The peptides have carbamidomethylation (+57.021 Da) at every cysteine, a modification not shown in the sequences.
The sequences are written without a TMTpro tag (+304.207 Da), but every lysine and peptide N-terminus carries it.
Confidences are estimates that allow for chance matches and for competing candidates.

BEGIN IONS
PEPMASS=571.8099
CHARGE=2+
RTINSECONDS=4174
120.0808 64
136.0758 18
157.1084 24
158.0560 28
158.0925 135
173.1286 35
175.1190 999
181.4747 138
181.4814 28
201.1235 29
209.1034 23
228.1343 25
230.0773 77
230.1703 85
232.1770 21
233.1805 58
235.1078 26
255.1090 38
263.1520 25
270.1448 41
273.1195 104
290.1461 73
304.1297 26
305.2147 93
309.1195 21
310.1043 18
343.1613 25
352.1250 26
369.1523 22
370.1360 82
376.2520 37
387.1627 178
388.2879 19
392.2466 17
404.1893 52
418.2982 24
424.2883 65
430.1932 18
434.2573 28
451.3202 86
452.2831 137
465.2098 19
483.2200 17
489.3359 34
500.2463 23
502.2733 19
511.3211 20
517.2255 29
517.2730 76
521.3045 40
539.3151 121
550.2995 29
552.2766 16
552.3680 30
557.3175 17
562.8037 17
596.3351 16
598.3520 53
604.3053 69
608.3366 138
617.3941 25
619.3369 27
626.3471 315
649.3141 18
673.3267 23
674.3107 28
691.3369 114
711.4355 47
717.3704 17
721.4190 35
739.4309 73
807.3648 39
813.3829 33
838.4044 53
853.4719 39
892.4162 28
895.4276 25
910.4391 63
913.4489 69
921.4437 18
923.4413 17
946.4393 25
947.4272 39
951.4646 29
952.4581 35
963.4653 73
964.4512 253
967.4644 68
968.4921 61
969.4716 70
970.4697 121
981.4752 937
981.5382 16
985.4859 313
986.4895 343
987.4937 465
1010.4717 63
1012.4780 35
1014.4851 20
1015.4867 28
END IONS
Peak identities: [(175.1190, "y1"), (290.1461, "y2"), (404.1893, "y3"), (517.2730, "y4"), (604.3053, "y5"), (691.3369, "y6"), (452.2831, "b1"), (539.3151, "b2"), (626.3471, "b3"), (739.4309, "b4"), (853.4719, "b5"), (968.4921, "b6"), (157.1084, "y1-H2O"), (158.0925, "y1-NH3"), (273.1195, "y2-NH3"), (387.1627, "y3-NH3"), (500.2463, "y4-NH3"), (673.3267, "y6-H2O"), (674.3107, "y6-NH3"), (521.3045, "b2-H2O"), (608.3366, "b3-H2O"), (721.4190, "b4-H2O"), (424.2883, "a1"), (511.3211, "a2"), (598.3520, "a3"), (711.4355, "a4"), (562.8037, "p-H2O++"), (343.1613, "internal IND"), (430.1932, "internal SIND"), (120.0808, "immonium F"), (305.2147, "whole tag")]
Best hit: FSSINDR
P(correct): 60%
Lower-ranked matches: FSSLNDR (40%)
The I/L forms fit the peaks equally well.
Neutral mass: 1141.605 Da

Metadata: Species listed for the study: Homo sapiens and Mus musculus. Recorded for this sample: run type: fraction series; material: hippocampus; tmt channels: wild type and Crbn knockout mice (4 each); fraction: 7. The peptides result from digestion with trypsin. MS instrument: Orbitrap Eclipse | fragmentation: HCD.